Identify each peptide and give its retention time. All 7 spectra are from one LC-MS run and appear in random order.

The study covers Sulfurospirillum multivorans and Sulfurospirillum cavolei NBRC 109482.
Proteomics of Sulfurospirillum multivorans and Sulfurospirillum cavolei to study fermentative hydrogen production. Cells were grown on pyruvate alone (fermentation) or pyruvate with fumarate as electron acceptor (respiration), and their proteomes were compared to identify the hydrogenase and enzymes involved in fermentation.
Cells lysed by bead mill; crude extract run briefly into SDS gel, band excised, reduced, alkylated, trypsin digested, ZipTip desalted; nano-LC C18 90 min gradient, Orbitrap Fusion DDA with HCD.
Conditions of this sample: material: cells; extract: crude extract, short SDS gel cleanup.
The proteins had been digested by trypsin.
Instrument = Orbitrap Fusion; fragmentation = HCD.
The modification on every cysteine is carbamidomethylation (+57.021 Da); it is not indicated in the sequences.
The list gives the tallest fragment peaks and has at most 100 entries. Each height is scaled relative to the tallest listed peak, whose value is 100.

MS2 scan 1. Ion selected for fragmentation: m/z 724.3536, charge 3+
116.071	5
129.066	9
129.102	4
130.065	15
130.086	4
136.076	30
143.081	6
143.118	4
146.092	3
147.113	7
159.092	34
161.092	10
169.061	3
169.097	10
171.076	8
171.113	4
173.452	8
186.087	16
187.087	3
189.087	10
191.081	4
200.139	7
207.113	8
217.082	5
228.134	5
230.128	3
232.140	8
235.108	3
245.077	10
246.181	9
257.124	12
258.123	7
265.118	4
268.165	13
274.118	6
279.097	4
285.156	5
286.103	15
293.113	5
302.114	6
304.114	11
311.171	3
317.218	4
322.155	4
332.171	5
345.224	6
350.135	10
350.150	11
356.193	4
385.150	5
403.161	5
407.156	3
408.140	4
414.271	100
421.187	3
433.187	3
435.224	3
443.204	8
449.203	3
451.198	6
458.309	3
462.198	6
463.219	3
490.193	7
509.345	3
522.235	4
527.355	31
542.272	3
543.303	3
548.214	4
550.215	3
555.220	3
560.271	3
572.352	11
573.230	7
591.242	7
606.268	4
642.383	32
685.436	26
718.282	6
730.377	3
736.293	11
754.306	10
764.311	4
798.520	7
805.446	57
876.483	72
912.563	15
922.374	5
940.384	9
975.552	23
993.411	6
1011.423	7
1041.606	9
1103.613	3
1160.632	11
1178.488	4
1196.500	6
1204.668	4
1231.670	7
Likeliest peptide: STDWTYWAGQVAYDIPAVK, 0.99
Peak assignments:
129.066,int AG
129.102,y1-18
130.086,y1-17
136.076,Y immonium
143.118,int VA-28
147.113,y1
159.092,W immonium
161.092,a2
169.097,int PA
171.076,b2-18
171.113,int VA
186.087,int GQ
189.087,b2
200.139,int QV-28
207.113,int AY-28
217.082,int TD
228.134,int QV
230.128,int WA-28
235.108,int AY
246.181,y2
257.124,int AGQ
258.123,int WA
265.118,int TY
268.165,int PAV
274.118,int DW-28
279.097,int YD
285.156,int GQV
286.103,b3-18
302.114,int DW
304.114,b3
317.218,y3
322.155,int YW-28
350.135,int AYD
350.150,int YW
356.193,int AGQV
385.150,int TDW-18
403.161,int TDW
414.271,y4
421.187,int YWA
433.187,int WTY-18
443.204,int WAGQ
449.203,int VAYD
451.198,int WTY
462.198,a4
463.219,int AYDI
490.193,b4
522.235,int TYWA
527.355,y5
543.303,y10-18^2
573.230,b5-18
591.242,b5
642.383,y6
736.293,b6-18
754.306,b6
805.446,y7
876.483,y8
922.374,b7-18
940.384,b7
975.552,y9
993.411,b8-18
1011.423,b8
1103.613,y10
1160.632,y11
1178.488,b10-18
1196.500,b10
1231.670,y12
Eluted at 82.1 min

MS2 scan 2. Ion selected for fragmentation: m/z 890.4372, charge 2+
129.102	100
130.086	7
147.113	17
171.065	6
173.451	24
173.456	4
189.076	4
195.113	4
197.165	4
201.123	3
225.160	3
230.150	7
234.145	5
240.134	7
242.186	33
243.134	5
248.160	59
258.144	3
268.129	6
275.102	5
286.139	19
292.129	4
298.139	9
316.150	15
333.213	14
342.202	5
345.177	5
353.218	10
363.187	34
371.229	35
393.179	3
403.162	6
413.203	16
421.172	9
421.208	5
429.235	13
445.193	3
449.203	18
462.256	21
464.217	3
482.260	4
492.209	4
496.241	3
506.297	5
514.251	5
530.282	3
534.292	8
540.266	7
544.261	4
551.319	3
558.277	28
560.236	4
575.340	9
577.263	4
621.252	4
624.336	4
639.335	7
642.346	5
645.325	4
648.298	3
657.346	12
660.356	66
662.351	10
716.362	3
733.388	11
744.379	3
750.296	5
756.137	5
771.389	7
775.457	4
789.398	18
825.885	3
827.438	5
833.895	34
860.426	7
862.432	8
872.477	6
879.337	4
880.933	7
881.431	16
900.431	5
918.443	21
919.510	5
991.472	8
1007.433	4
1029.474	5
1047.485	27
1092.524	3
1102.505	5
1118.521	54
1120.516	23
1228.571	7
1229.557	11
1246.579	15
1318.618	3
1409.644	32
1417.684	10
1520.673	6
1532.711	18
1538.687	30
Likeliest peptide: IKEYQAEEEPTVDTK, 0.99
Peak assignments:
129.102,y1-18
130.086,y1-17
147.113,y1
201.123,int TV
225.160,b2-17
230.150,y2-18
240.134,int KE-18
242.186,b2
248.160,y2
258.144,int KE
292.129,int YQ
298.139,int TVD-18
316.150,int TVD
345.177,y3-18
353.218,b3-18
363.187,y3
371.229,b3
403.162,int EYQ-18
413.203,int PTVD
421.172,int EYQ
421.208,int KEY
462.256,y4
492.209,int EYQA
496.241,b8^2
506.297,a4
514.251,int PTVDT
534.292,b4
642.346,y6-18
645.325,b5-17
660.356,y6
662.351,b5
716.362,b6-17
733.388,b6
771.389,y7-18
789.398,y7
833.895,y14^2
862.432,b7
881.431,p-18^2
900.431,y8-18
918.443,y8
991.472,b8
1029.474,y9-18
1047.485,y9
1092.524,a9
1102.505,b9-18
1118.521,y10
1120.516,b9
1228.571,y11-18
1229.557,y11-17
1246.579,y11
1318.618,b11
1409.644,y12
1417.684,b12
1520.673,y13-18
1532.711,b13
1538.687,y13
Eluted at 27.5 min

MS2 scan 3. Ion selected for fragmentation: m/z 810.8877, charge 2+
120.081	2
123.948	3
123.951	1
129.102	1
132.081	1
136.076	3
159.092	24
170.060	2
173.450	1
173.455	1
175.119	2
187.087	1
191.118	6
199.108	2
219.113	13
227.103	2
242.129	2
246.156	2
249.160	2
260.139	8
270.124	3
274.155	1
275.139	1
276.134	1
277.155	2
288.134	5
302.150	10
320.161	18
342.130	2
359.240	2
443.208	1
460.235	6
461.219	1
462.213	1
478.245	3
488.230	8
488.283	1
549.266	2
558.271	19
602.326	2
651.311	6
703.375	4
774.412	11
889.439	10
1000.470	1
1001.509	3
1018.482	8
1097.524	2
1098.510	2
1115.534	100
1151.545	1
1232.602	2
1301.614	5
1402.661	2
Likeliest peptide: AFTWPEDATNEIAR, 0.99
Peak assignments:
120.081,F immonium
159.092,W immonium
175.119,y1
191.118,a2
199.108,int PE-28
219.113,b2
227.103,int PE
246.156,y2
260.139,int TW-28
270.124,int TW-18
288.134,int TW
302.150,b3-18
320.161,b3
342.130,int PED
359.240,y3
488.230,b4-18
488.283,y4
549.266,y10-18^2
558.271,y10^2
602.326,y5
651.311,y11^2
703.375,y6
774.412,y7
889.439,y8
1000.470,y9-18
1018.482,y9
1097.524,y10-18
1098.510,y10-17
1115.534,y10
1301.614,y11
1402.661,y12
Eluted at 58.9 min

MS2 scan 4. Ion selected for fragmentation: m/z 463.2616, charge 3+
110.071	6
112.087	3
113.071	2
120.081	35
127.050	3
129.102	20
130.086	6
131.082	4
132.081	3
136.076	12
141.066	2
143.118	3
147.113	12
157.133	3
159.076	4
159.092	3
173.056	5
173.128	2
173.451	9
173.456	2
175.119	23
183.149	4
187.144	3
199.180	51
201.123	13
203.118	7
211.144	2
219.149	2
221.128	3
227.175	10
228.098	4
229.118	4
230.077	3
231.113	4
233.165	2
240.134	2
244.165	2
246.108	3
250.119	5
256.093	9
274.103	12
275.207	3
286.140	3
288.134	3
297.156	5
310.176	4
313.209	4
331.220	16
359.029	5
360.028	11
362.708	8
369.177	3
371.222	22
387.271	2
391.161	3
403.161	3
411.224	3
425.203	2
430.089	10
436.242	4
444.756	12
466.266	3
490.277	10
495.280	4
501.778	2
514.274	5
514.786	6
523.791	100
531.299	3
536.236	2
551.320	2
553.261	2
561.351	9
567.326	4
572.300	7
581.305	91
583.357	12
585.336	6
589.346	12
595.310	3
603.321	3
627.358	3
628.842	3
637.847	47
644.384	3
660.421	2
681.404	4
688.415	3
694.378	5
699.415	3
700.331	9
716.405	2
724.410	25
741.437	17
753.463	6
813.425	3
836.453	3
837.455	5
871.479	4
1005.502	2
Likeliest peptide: ILDGTFPLAERR, 0.99
Peak assignments:
112.087,R-17 immonium
120.081,F immonium
131.082,int GT-28
141.066,int GT-18
159.076,int GT
173.056,int DG
175.119,y1
183.149,int PL-28
199.180,a2
201.123,int LD-28
211.144,int PL
227.175,b2
229.118,int LD
256.093,int DGT-18
274.103,int DGT
286.140,int LDG
313.209,y2-18
331.220,y2
362.708,y6-17^2
371.222,y6^2
411.224,int PLAE
436.242,y7-17^2
444.756,y7^2
495.280,y8^2
514.274,y4-17
514.786,y9-18^2
523.791,y9^2
531.299,y4
567.326,int PLAER
572.300,y10-18^2
581.305,y10^2
627.358,y5-17
628.842,y11-18^2
637.847,y11^2
644.384,y5
724.410,y6-17
741.437,y6
871.479,y7-17
Eluted at 49.2 min

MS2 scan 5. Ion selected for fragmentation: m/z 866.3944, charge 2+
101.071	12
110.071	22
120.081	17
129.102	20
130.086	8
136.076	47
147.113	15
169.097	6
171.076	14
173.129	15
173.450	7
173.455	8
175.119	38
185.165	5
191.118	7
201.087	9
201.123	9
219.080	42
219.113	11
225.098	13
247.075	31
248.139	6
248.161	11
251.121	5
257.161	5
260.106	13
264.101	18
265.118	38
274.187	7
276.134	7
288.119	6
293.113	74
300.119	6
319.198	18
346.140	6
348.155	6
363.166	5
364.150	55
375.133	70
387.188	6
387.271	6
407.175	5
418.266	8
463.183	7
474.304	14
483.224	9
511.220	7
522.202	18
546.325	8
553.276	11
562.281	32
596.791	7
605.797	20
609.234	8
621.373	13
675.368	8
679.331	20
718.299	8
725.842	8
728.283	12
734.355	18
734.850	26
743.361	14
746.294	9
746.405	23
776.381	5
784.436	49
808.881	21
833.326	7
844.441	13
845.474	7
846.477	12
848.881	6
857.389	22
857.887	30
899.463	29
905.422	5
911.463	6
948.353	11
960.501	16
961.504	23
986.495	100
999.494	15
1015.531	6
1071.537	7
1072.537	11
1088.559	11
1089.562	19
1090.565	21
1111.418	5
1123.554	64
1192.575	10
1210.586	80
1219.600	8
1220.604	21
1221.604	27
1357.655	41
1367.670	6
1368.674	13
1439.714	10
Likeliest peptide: DMQFSHSDYFSLVR, 0.99
Peak assignments:
101.071,Q immonium
110.071,H immonium
120.081,F immonium
136.076,Y immonium
173.129,int SL-28
175.119,y1
201.123,int SL
219.080,a2
225.098,int SH
247.075,b2
248.139,int QF-28
257.161,y2-17
260.106,int MQ
274.187,y2
276.134,int QF
363.166,int QFS
375.133,b3
387.271,y3
407.175,int MQF
474.304,y4
522.202,b4
553.276,y9-18^2
562.281,y9^2
596.791,y10-18^2
605.797,y10^2
609.234,b5
621.373,y5
679.331,y11^2
718.299,a6
728.283,b6-18
734.355,y12-18^2
734.850,y12-17^2
743.361,y12^2
746.294,b6
784.436,y6
808.881,y13^2
833.326,b7
857.389,p-18^2
857.887,p-17^2
899.463,y7
948.353,b8
986.495,y8
1111.418,b9
1123.554,y9
1192.575,y10-18
1210.586,y10
1357.655,y11
Probably co-isolated: YEAFMQDVAEQVATK/2 at m/z 865.41, with y1 147.113, y2 248.161, b2 293.113, y3 319.198, b3 364.150, y4 418.266, b4 511.220, y5 546.325, y6 675.368, y7 746.405, y8 845.474, y9 960.501, y10 1088.559, y11 1219.600
Eluted at 61.7 min

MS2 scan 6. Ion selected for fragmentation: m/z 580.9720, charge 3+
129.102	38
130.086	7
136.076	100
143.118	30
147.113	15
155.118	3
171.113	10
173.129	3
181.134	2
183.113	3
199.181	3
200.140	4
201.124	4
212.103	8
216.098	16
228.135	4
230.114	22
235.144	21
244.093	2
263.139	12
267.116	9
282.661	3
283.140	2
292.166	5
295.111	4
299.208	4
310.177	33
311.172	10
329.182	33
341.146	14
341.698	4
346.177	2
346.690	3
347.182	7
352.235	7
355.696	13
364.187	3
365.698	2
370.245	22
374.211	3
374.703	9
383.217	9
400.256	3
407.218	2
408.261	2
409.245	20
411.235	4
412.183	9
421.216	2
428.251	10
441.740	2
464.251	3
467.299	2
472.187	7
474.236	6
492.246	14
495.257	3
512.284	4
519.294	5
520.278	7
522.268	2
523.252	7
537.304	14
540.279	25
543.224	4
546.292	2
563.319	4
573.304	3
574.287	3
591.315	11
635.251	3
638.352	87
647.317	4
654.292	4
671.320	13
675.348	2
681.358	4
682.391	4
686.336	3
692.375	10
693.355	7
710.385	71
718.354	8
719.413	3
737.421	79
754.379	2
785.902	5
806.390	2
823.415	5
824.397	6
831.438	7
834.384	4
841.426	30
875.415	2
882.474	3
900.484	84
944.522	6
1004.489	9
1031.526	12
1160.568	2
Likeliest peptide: GLKAPNEMYVTQVYK, 0.99
Peak assignments:
129.102,y1-18
130.086,y1-17
136.076,Y immonium
143.118,a2
147.113,y1
171.113,b2
173.129,int VT-28
183.113,int VT-18
200.140,int KA
201.124,int VT
212.103,int PN
216.098,int NE-28
228.135,int QV
230.114,int TQ
235.144,int YV-28
244.093,int NE
263.139,int YV
267.116,int MY-28
282.661,b6-17^2
283.140,int APN
292.166,y2-18
295.111,int MY
299.208,b3
310.177,y2
311.172,int VTQ-18
329.182,int VTQ
341.146,int PNE
346.177,int YVT-18
346.690,b7-18^2
347.182,b7-17^2
352.235,b4-18
355.696,b7^2
364.187,int YVT
370.245,b4
409.245,y3
411.235,int KAPN
412.183,int APNE
421.216,b8^2
428.251,int VTQV
441.740,y7-18^2
467.299,b5
472.187,int PNEM
492.246,int YVTQ
519.294,y4-18
520.278,y4-17
537.304,y4
635.251,int PNEMY
638.352,y5
682.391,a7
686.336,y11^2
692.375,b7-18
693.355,b7-17
710.385,b7
719.413,y6-18
737.421,y6
785.902,y13^2
823.415,b8-18
824.397,b8-17
841.426,b8
882.474,y7-18
900.484,y7
1004.489,b9
1031.526,y8
1160.568,y9
Eluted at 44.4 min

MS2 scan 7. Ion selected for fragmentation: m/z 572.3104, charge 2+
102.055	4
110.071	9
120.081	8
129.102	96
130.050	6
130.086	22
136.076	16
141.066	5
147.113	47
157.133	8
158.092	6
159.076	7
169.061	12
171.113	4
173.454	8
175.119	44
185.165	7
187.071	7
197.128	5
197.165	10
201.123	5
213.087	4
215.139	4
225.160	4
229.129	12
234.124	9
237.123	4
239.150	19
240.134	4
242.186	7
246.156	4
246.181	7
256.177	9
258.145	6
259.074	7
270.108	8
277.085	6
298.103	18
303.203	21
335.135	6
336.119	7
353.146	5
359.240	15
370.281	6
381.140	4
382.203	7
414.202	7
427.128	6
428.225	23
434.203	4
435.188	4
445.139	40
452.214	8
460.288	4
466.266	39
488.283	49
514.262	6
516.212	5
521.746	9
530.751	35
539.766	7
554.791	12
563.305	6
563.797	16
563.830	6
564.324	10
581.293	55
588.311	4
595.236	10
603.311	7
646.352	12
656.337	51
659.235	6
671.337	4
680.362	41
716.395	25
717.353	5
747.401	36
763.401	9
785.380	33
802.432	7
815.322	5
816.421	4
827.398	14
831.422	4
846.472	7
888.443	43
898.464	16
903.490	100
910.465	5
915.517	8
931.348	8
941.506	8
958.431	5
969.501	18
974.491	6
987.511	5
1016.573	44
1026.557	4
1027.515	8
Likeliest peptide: VRGDIDEIAR, 0.99
Peak assignments:
102.055,E immonium
158.092,y1-17
175.119,y1
229.129,y2-17
239.150,b2-17
246.156,y2
256.177,b2
359.240,y3
428.225,b4
488.283,y4
514.262,y9-17^2
563.305,p-18^2
563.797,p-17^2
603.311,y5
656.337,b6
716.395,y6
785.380,b7
831.422,y7
888.443,y8
898.464,b8
941.506,a9
969.501,b9
1027.515,y9-17
Eluted at 26.1 min